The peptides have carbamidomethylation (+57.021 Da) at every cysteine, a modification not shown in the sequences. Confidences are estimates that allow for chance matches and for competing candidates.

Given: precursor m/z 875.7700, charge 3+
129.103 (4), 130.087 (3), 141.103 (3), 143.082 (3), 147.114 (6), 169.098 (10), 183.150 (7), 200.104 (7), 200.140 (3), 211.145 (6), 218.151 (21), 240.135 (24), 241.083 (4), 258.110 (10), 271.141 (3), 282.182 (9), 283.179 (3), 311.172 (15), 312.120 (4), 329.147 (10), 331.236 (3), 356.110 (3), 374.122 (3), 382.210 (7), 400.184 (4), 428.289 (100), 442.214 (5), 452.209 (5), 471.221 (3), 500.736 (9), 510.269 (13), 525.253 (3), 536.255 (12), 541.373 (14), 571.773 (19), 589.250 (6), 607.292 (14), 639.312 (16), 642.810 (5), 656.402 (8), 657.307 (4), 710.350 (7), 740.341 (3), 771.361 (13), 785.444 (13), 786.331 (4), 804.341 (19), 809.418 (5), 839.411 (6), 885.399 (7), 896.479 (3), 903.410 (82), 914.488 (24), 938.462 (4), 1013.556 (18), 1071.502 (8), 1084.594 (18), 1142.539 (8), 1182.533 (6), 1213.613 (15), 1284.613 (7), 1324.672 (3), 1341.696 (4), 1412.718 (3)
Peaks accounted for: 428.289: y4, 903.410: b10, 240.135: internal PAA, 914.488: y8, 218.151: y2, 804.341: b9, 1013.556: y9, 1084.594: y10, 311.172: internal PAAA, 541.373: y5, 785.444: y7, 510.269: internal PAAAAQ, 329.147: internal AQE, 169.098: internal PA, 258.110: internal QE, 282.182: internal PIA, 1142.539: b13, 1071.502: b12, 656.402: y6, 1284.613: b15, 382.210: internal PAAAA, 885.399: b10-H2O, 183.150: internal IP-CO, 200.104: internal AQ, 147.114: y1, 589.250: b6, 211.145: internal IP, 839.411: b10-CH4SO, 442.214: b5, 129.103: y1-H2O, 1341.696: y12, 400.184: internal AAQE, 786.331: b9-H2O, 130.087: y1-NH3, 374.122: internal EED, 1324.672: y12-NH3, 331.236: y3, 200.140: y2-H2O, 356.110: internal EED-H2O, 141.103: internal PA-CO, 896.479: y8-H2O, 525.253: b6-CH4SO, 740.341: b9-CH4SO, 143.082: internal AA, 271.141: internal AAQ
Ranked matches:
* PMGGVM[Oxidation]SGAVPAAAAQEAVEEDIPIAK | very high
Elemental formula: C112H185N29O39S2
Calculated mass: 2624.2826 Da
Precursor error: +2.1 ppm
Share of listed intensity explained: 78%
Protein's organism: Homo sapiens
Measured neutral mass: 2624.288 Da

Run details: Sample species: Homo sapiens. Frag. method: HCD.